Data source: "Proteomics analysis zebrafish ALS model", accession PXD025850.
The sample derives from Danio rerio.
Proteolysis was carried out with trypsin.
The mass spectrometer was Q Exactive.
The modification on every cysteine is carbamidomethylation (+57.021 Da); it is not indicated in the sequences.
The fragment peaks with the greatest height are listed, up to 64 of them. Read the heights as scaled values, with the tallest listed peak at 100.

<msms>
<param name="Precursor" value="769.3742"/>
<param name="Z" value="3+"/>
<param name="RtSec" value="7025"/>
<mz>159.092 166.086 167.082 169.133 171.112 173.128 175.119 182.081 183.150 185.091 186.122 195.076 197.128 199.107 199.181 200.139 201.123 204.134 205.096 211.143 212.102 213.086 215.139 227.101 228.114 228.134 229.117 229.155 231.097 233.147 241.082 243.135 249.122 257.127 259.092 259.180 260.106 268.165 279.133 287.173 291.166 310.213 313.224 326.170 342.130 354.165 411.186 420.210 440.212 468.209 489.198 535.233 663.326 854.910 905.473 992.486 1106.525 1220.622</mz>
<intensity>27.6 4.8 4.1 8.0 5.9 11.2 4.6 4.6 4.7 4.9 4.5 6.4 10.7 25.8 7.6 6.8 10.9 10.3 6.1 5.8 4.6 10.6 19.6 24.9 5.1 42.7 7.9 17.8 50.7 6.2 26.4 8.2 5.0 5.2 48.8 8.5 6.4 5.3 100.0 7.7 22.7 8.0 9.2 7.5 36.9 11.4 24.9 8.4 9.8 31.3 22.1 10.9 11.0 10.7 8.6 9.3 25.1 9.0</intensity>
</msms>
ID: EELGGLPEDFLNSLEKDESGK (fairly high)
Formula: C99H156N24O39
Calculated monoisotopic mass: 2305.0962 Da
Matched intensity: 48%
Bond coverage: 9 of 20
Source protein: Thimet oligopeptidase isoform X1 (thop1, A0AC58GQ34)
Location: 212-232
Species: Danio rerio
Measured neutral mass: 2305.101 Da
Fragment matches:
186.122	y2-H2O
204.134	y2
228.134	int(LGG)
231.097	a2
241.082	b2-H2O
259.092	b2
268.165	int(GLP)
291.166	y3
342.130	int(PED)
354.165	b3-H2O
411.186	b4-H2O
420.210	y4
468.209	b5-H2O
489.198	int(PEDF)
535.233	y5
663.326	y6
905.473	y8
992.486	y9
1106.525	y10